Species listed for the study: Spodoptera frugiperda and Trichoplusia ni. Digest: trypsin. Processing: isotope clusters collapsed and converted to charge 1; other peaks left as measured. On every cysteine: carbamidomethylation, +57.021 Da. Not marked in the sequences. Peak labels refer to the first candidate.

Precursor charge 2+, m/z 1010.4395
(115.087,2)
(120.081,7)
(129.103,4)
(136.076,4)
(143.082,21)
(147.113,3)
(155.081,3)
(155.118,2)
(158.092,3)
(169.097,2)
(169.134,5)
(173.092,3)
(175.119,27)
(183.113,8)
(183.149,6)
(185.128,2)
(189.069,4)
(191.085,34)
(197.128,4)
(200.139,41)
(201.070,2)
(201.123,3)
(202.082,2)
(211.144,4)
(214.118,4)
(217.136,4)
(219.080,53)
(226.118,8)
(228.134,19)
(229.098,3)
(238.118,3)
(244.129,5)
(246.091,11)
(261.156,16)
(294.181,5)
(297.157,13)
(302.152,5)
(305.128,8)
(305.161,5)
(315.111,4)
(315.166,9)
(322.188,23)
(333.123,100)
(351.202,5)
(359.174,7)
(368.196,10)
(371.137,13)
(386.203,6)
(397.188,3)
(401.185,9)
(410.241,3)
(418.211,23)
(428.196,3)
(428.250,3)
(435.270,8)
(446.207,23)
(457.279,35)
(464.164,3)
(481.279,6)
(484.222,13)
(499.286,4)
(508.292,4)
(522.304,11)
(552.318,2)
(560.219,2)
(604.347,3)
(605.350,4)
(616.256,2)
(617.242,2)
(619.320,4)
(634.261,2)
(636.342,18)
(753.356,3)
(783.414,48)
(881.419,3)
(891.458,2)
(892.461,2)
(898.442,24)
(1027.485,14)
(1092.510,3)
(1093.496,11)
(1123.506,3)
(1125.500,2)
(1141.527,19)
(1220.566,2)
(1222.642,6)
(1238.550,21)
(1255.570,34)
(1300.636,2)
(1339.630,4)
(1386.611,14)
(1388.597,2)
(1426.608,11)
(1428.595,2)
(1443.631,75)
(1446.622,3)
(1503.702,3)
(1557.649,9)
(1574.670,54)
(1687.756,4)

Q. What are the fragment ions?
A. imm. F = 120.081, y1-NH3 = 158.092, y1 = 175.119, internal SI-H2O = 183.113, internal MG = 189.069, a2 = 191.085, internal NI-CO = 200.139, b2-H2O = 201.070, internal SI = 201.123, internal NS = 202.082, b2 = 219.080, internal NI = 228.134, internal MN = 246.091, internal NSI-H2O = 297.157, internal IMG = 302.152, a3 = 305.128, y2-NH3 = 305.161, b3-H2O = 315.111, internal NSI = 315.166, y2 = 322.188, b3 = 333.123, internal MNI = 359.174, a4 = 418.211, b4-H2O = 428.196, y3 = 435.270, b4 = 446.207, y4 = 522.304, b5-NH3 = 560.219, b6-H2O = 616.256, b6-NH3 = 617.242, y5-NH3 = 619.320, y5 = 636.342, y6 = 783.414, y7-NH3 = 881.419, y7 = 898.442, y8 = 1027.485, y9 = 1141.527, y10-NH3 = 1238.550, y10 = 1255.570, y11 = 1386.611, y12-NH3 = 1426.608, y12 = 1443.631, y13-NH3 = 1557.649, y13 = 1574.670, y14 = 1687.756

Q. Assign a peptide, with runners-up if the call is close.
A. SMNIMGMNNEDFNSIFR (0.99)

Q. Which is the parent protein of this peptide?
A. LOW QUALITY PROTEIN: myosin heavy chain, non-muscle (LOC118264677, A0A9R0E7Q1, Spodoptera frugiperda), residues 337 to 353; number of other genes with the same peptide: 2.

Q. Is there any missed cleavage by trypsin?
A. None present.

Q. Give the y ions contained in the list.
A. y1, y2, y3, y4, y5, y6, y7, y8, y9, y10, y11, y12, y13 and y14.

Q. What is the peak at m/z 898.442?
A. The m/z 898.442 peak is y7, meaning the last 7 residues (DFNSIFR), charge 1+.